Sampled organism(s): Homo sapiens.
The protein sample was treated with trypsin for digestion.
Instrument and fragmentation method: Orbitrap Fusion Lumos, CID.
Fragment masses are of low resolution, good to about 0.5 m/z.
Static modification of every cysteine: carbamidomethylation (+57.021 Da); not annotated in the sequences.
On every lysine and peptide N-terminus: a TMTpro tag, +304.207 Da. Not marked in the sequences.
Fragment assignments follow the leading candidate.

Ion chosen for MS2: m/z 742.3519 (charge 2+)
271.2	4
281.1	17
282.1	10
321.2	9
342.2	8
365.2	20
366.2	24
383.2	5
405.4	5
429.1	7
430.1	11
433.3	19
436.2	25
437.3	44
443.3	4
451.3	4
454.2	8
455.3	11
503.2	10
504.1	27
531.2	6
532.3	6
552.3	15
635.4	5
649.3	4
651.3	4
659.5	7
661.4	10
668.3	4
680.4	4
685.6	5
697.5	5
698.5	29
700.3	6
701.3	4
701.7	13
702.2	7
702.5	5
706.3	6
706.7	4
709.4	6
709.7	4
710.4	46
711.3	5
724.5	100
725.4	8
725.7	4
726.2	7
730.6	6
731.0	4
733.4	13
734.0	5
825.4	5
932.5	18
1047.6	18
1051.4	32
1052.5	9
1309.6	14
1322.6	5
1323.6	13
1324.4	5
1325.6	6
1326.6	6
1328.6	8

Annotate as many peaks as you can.
437.3: y3 | 552.3: y4 | 825.4: y7 | 1051.4: y9 | 433.3: b1 | 659.5: b3 | 932.5: b6 | 1047.6: b7 | 1309.6: b9 | 649.3: y5-H2O | 405.4: a1 | 733.4: parent-H2O 2+ | 1052.5: y9 iso1

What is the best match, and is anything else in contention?
QPESADDFDR
Confidence: 95%

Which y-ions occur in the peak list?
y3, y4, y7 and y9.